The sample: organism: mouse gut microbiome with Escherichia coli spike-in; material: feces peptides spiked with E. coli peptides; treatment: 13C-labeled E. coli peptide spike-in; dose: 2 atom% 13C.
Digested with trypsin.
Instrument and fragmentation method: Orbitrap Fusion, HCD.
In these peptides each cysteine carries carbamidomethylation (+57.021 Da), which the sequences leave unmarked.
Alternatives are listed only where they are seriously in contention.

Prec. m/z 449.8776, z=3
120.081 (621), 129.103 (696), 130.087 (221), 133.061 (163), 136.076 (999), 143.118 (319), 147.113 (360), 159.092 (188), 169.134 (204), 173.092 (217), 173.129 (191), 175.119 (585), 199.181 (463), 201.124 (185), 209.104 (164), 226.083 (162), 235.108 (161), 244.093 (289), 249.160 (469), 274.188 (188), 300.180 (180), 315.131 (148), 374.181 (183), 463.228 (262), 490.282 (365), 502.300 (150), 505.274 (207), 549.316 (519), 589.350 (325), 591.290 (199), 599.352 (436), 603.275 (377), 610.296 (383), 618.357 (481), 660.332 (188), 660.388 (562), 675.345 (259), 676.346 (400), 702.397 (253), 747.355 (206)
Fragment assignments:
| m/z | ion |
|---|---|
| 120.08 | imm F |
| 175.12 | y1+ |
| 226.08 | b2-NH3+ |
| 374.18 | y6++ |
| 463.23 | y4+ |
| 610.30 | y5+ |
| 747.36 | y6+ |
Proposed sequence: QNNPFHFSSNR (90%)
Modified residues: none; Calculated monoisotopic mass: 1346.6116 Da; Precursor mass error: -0.5 ppm; Intensity explained: 19%; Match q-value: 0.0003; Neutral mass: 1346.611 Da; Residues whose order the peaks leave open: Q1-F5, S8-N10